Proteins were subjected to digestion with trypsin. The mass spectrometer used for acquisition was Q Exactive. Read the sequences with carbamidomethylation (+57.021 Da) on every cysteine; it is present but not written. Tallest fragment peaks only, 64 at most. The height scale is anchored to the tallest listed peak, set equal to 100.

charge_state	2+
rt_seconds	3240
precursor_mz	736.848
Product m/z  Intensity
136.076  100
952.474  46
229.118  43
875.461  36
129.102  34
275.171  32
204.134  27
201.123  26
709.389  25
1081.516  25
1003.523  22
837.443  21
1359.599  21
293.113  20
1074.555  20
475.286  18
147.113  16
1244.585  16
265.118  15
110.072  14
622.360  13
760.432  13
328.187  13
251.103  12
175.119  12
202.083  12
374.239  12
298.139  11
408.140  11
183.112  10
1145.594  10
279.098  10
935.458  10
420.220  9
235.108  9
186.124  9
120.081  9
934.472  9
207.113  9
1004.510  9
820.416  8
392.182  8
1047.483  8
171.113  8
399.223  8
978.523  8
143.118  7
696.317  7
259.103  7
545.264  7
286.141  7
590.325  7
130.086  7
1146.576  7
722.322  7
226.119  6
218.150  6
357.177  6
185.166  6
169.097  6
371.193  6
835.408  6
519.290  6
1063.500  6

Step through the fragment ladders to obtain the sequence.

Charge 2+ and m/z 736.848 put the neutral mass of the precursor at 1471.681 Da.

y ladder, starting at 19.018 for water plus a proton, read from the C-terminus:
y1 147.113: +128.095 = K
y2 204.134: +57.021 = G
y3 275.171: +71.037 = A
y4 374.239: +99.068 = V
y5 475.286: +101.047 = T
y6 622.360: +147.074 = F
y7 709.389: +87.029 = S
y8 837.443: +128.054 = Q
y9 952.474: +115.031 = D
y10 1081.516: +129.042 = E
y11 1244.585: +163.069 = Y
y12 1359.599: +115.014 = D
Difference between MH+ and the last y ion: 113.09 = L/I

Reading the b ions from the N-terminus, with a proton (1.007) as the start:
b2 229.118: +228.111 = a gap that could be D + L/I, or E + V, or M + P
b3 392.182: +163.064 = Y

This spectrum was matched to IDYEDQSFTVAGK, which has a computed mass of 1471.683 Da. The steps do not tell L from I, so the letters chosen there are not shown by the ladders.

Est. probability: 99%
Peaks accounted for: 136.076 imm Y, 952.474 y9, 229.118 b2, 129.102 y1-H2O, 275.171 y3, 204.134 y2, 201.123 a2, 709.389 y7, 1081.516 y10, 837.443 y8, 1359.599 y12, 293.113 internal YE, 475.286 y5, 147.113 y1, 1244.585 y11, 265.118 internal YE-CO, 622.360 y6, 251.103 internal DY-CO, 374.239 y4, 408.140 internal DYE, 279.098 internal DY, 235.108 internal SF, 186.124 y2-H2O, 120.081 imm F, 207.113 internal SF-CO, 820.416 y8-NH3, 392.182 b3, 171.113 internal VA, 143.118 internal VA-CO, 130.086 y1-NH3, 1063.500 y10-H2O